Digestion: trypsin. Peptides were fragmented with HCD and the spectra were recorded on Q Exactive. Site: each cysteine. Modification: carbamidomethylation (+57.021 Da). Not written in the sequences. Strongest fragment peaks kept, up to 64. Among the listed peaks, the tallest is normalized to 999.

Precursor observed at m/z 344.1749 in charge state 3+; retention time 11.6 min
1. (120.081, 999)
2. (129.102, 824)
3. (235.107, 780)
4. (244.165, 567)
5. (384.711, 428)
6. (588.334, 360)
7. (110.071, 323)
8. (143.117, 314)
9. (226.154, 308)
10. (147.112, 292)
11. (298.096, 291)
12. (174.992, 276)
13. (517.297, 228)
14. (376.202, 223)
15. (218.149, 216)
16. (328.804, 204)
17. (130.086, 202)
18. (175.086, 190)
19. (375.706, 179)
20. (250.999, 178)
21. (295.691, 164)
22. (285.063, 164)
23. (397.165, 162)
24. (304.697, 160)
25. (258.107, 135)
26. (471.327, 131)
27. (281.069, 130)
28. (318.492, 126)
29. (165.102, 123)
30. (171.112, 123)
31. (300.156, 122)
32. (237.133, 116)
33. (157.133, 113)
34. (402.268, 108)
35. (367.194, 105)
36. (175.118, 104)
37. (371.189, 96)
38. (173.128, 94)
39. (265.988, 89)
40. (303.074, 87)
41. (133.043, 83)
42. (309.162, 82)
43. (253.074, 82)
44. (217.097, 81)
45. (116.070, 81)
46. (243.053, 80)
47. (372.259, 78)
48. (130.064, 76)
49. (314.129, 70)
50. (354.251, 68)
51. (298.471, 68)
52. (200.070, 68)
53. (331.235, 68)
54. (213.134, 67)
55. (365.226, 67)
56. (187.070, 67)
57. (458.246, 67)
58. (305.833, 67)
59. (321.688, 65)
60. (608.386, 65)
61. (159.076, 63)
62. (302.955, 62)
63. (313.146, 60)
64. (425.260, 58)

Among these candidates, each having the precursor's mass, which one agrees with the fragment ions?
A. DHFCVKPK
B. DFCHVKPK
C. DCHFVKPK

It is B, DFCHVKPK.

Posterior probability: 0.99
Ions assigned:
mz,ion
110.071,Imm-H
120.081,Imm-F
129.102,y(1)-H2O
130.086,y(1)-NH3
133.043,Imm-C(cam)
147.112,y(1)
226.154,y(2)-H2O
235.107,a(2)
244.165,y(2)
304.697,y(5)++
305.833,y(7)+++
354.251,y(3)-H2O
365.226,internal HVK
372.259,y(3)
376.202,y(6)-NH3++
384.711,y(6)++
397.165,internal CHV
458.246,y(7)++
471.327,y(4)
608.386,y(5)